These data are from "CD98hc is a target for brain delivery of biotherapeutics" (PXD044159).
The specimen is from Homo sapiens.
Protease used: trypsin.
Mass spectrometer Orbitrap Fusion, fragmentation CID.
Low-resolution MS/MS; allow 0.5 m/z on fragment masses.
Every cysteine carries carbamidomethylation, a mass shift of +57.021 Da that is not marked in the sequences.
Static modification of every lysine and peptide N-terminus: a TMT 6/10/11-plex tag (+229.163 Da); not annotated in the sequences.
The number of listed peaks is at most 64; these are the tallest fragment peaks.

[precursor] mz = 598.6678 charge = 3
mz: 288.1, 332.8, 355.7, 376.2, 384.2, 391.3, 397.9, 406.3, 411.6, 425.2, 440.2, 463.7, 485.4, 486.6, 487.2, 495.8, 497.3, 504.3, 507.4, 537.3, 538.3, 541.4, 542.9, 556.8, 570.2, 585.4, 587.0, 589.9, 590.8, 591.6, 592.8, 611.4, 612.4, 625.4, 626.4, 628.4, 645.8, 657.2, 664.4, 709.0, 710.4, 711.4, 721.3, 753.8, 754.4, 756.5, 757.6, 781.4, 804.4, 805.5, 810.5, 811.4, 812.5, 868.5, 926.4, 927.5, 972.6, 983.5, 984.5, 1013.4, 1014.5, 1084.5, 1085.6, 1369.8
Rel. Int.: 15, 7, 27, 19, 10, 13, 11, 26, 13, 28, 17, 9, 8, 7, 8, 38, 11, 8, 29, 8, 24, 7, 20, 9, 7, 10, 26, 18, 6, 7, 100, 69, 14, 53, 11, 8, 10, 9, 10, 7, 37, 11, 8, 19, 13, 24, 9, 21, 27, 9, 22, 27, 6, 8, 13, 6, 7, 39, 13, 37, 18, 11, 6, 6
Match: PGINVASDWSIHLR
Assignment confidence: 99%
Mods: only the fixed ones
Monoisotopic mass: 1792.9787 Da
Precursor mass error: +1.6 ppm
Explained intensity: 55%
Backbone bonds with an ion: 12 of 13
Source protein: Neutral alpha-glucosidase AB (GANAB, Q14697)
Protein positions: 931-944
Protein's organism: Homo sapiens
Residues whose order the peaks leave open: P1-G2
Fragment assignments: y2 288.1 | y3 425.2 | y4 538.3 | y5 625.4 | y6 811.4 | y6^2 406.3 | y7 926.4 | y7^2 463.7 | y8 1013.4 | y8^2 507.4 | y9 1084.5 | y9^2 542.9 | b2 384.2 | b3 497.3 | b4 611.4 | b5 710.4 | b6 781.4 | b7 868.5 | b8 983.5 | b9^2 585.4 | b11 1369.8 | b12^2 753.8 | b13^2 810.5 | b4 isotope 612.4 | y5 isotope 626.4 | b5 isotope 711.4 | y6 isotope 812.5 | y7 isotope 927.5 | b8 isotope 984.5 | y8 isotope 1014.5 | y9 isotope 1085.6